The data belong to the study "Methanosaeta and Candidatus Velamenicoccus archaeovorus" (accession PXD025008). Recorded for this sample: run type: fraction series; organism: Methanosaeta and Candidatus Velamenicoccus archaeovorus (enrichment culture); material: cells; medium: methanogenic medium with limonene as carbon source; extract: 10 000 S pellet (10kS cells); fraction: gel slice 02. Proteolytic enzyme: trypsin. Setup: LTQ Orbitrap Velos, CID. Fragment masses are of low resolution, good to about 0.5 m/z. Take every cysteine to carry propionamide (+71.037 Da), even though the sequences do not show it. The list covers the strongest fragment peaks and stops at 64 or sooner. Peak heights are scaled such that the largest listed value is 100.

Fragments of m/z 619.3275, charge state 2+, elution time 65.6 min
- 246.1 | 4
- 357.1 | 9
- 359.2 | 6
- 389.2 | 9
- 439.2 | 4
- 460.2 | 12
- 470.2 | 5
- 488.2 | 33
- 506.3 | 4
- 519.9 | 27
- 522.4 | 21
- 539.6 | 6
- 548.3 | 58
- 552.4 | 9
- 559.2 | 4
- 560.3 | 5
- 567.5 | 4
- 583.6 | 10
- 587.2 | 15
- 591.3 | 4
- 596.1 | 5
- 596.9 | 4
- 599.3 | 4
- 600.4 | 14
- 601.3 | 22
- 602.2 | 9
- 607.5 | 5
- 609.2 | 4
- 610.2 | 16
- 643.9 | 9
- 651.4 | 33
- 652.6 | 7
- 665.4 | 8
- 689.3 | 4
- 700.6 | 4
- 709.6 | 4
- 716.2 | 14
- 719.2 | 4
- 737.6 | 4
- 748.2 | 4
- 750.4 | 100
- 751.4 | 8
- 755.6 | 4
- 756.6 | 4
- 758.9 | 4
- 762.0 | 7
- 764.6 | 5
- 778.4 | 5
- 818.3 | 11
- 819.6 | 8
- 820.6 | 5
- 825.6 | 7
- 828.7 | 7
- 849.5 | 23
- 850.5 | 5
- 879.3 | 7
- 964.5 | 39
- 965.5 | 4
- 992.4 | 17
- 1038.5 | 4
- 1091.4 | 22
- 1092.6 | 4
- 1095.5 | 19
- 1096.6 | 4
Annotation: y3 at 359.2, y4 at 522.4, y5 at 651.4, y6 at 750.4, y7 at 849.5, y8 at 964.5, y9 at 1095.5, y9^2 at 548.3, b4 at 389.2, b5 at 488.2, b6 at 587.2, b8 at 879.3, b9 at 992.4, b10 at 1091.4, b5-H2O at 470.2, precursor-H2O^2 at 610.2, y6+i at 751.4, y7+i at 850.5, y8+i at 965.5, b10+i at 1092.6, y9+i at 1096.6
ID: AAMDVVEYLVK, 99%
Modifications: none
Elemental formula: C56H92N12O17S
Calculated mass: 1236.6424 Da
Precursor mass error: -1.6 ppm
Explained intensity: 60%
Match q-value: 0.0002
Order not fixed by the main ion series: none